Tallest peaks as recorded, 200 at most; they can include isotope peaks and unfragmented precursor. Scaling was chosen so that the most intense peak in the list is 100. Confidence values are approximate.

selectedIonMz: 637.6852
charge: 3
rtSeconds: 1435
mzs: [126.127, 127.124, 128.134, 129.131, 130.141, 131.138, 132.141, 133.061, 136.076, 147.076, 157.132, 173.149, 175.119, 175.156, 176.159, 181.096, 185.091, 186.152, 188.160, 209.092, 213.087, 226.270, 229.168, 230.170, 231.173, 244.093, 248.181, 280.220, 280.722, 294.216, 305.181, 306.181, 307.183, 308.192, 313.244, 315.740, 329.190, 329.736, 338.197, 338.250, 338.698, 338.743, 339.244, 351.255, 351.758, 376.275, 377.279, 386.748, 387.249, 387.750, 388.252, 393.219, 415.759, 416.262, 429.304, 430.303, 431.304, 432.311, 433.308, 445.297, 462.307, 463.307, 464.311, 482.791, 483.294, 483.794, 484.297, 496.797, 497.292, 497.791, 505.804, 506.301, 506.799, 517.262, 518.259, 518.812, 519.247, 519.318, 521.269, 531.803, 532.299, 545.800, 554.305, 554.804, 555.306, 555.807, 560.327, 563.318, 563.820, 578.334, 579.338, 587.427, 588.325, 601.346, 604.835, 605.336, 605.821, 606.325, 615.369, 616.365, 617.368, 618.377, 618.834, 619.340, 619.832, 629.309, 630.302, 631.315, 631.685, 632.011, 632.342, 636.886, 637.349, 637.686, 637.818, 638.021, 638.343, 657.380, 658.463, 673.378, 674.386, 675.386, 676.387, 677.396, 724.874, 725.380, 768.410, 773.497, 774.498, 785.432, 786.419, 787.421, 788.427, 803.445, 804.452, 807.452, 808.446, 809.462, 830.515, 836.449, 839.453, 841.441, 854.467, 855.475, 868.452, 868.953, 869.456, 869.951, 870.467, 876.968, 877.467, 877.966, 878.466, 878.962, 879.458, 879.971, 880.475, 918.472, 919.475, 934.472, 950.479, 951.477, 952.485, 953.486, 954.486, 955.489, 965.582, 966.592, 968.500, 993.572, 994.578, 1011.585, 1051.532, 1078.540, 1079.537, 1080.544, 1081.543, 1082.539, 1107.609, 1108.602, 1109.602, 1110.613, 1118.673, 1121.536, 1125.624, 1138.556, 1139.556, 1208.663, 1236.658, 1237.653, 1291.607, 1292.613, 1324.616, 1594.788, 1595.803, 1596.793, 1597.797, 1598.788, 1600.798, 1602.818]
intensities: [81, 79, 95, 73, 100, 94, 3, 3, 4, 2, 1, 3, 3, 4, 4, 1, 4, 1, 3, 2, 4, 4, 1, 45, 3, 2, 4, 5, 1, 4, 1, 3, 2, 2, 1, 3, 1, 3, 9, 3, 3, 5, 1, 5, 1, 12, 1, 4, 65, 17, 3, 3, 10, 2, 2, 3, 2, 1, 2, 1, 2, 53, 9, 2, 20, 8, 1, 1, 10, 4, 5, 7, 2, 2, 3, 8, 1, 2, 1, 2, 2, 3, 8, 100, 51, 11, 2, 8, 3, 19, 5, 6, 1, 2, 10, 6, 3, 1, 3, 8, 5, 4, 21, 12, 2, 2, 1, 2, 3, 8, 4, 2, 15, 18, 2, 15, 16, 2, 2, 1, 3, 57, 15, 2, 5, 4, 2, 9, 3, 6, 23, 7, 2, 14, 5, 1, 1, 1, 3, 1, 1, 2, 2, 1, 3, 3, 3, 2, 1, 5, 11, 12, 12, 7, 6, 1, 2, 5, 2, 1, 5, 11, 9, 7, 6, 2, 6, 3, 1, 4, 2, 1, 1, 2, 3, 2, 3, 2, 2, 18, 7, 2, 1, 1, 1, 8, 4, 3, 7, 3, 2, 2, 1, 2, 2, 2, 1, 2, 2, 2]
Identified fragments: 376.28 y1 +K(tmt) | 463.31 y2 +S | 578.33 y3 +D | 675.39 y4 +P | 338.20 y4^2 | 803.45 y5 +Q | 918.47 y6 +N(deam) | 1081.54 y7 +Y | 1138.56 y8 +G | 1324.62 y10 +AD | 587.43 b1 +(tmt)-K(tmt) | 294.22 b1^2 | 658.46 b2 +A | 329.74 b2^2 | 773.50 b3 +D | 387.25 b3^2 | 830.52 b4 +G | 415.76 b4^2 | 993.57 b5 +Y | 497.29 b5^2 | 1108.60 b6 +N(deam) | 554.80 b6^2 | 1236.66 b7 +Q | 618.83 b7^2 | 724.87 b9^2 +PD | 445.30 y2-18 | 560.33 y3-18 | 657.38 y4-18 | 329.19 y4-18^2 | 785.43 y5-18 | 786.42 y5-17 | 393.22 y5-18^2 | 1121.54 y8-17 | 545.80 b6-18^2 | 965.58 a5 | 1208.66 a7 | 631.69 prec-18^3 | 632.01 prec-17^3 | 637.69 prec^3 | 185.09 int(PD-28) | 213.09 int(PD) | 244.09 int(N(deam)Q) | 136.08 Y immonium | 230.17 cleaved tag | 126.13 reporter ion | 127.12 reporter ion | 128.13 reporter ion | 129.13 reporter ion | 130.14 reporter ion | 131.14 reporter ion | 132.14 reporter ion M+1 | 231.17 cleaved tag M+1 | 338.70 y4^2 M+1 | 377.28 y1 M+1 | 387.75 b3^2 M+1 | 388.25 b3^2 M+2 | 416.26 b4^2 M+1 | 464.31 y2 M+1 | 497.79 b5^2 M+1 | 555.31 b6^2 M+1 | 555.81 b6^2 M+2 | 579.34 y3 M+1 | 619.34 b7^2 M+1 | 632.34 prec-17^3 M+1 | 638.02 prec^3 M+1 | 676.39 y4 M+1 | 677.40 y4 M+2 | 725.38 b9^2 M+1 | 774.50 b3 M+1 | 787.42 y5-17 M+1 | 788.43 y5-17 M+2 | 804.45 y5 M+1 | 919.48 y6 M+1 | 966.59 a5 M+1 | 994.58 b5 M+1 | 1082.54 y7 M+1 | 1109.60 b6 M+1 | 1110.61 b6 M+2 | 1139.56 y8 M+1 | 1237.65 b7 M+1
Candidate peptides:
1) (tmt)-K(tmt)ADGYN(deam)QPDSK(tmt): secure
Modifications: a TMT 6/10/11-plex tag on the N-terminus, a TMT 6/10/11-plex tag on K1, deamidation on N6 and a TMT 6/10/11-plex tag on K11 | Elemental formula: C75[13C]12H138N17[15N]3O27 | Calculated monoisotopic mass: 1910.0354 Da | Error: -0.8 ppm | Matched intensity: 76% | Bond coverage: 10 of 10 | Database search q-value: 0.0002 | Observed mass: 1910.034 Da

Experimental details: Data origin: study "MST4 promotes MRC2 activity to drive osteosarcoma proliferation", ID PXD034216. The sample is from Homo sapiens. Experimental condition: strain: SaOS-2; material: osteosarcoma cells; tmt mix: MST4 overexpression and empty vector control, three replicates each. Enzyme: trypsin. Data were collected with HCD fragmentation on Orbitrap Fusion.